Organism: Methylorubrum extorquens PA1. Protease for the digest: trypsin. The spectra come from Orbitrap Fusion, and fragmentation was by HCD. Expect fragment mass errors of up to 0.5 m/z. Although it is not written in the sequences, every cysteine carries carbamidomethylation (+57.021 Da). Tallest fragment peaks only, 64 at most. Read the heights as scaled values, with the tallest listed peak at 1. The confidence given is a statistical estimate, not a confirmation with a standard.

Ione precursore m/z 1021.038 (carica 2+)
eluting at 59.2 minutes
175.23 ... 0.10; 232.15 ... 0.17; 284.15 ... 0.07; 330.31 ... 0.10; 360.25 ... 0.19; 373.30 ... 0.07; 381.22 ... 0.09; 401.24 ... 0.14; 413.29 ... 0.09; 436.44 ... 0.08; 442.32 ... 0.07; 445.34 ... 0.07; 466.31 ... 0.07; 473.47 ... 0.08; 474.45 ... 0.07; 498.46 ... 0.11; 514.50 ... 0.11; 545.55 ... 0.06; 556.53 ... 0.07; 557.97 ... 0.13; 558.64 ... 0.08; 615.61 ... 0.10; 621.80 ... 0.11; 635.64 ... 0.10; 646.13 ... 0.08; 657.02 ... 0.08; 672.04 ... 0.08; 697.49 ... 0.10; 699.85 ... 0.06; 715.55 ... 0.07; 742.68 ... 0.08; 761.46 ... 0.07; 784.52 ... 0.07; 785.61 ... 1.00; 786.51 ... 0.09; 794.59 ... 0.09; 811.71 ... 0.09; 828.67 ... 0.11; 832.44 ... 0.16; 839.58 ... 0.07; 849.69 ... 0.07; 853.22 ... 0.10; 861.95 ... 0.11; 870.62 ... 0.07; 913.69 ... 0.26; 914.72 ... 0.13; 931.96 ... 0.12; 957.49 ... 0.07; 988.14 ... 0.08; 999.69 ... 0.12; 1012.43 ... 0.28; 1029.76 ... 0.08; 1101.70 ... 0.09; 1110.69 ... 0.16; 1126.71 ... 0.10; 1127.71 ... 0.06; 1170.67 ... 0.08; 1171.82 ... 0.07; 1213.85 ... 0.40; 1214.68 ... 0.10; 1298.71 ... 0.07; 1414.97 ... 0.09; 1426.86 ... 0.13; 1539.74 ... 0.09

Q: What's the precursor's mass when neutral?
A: With 1.00728 as the proton mass, (m/z − 1.00728) × 2 = 2040.061 Da.

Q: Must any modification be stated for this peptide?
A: No, there is none to report.

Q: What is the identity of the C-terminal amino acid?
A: Arginine (R).

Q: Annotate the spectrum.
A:
- y1, 175.23
- y2, 232.15
- b3, 330.31
- y3, 360.25
- a4, 373.30
- b4, 401.24
- y4, 473.47
- b5, 514.50
- y5-H2O, 556.53
- b6, 615.61
- y13++, 657.02
- y8, 785.61
- y8 M+1, 786.51
- b8-NH3, 811.71
- b8, 828.67
- y9, 913.69
- y9 M+1, 914.72
- p-H2O++, 1012.43
- b10, 1029.76
- b11-H2O, 1110.69
- y11, 1126.71
- y11 M+1, 1127.71
- y12, 1213.85
- y12 M+1, 1214.68
- y14, 1426.86

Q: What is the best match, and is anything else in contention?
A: LTDALTNVSNVQPGGTIQGR [confident]

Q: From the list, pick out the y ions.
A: y1, y2, y3, y4, y8, y9, y11, y12, y13 and y14.

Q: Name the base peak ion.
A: The identity of the m/z 785.61 peak is y8: the last 8 residues (PGGTIQGR), charge 1+.

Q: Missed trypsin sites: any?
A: Zero missed sites.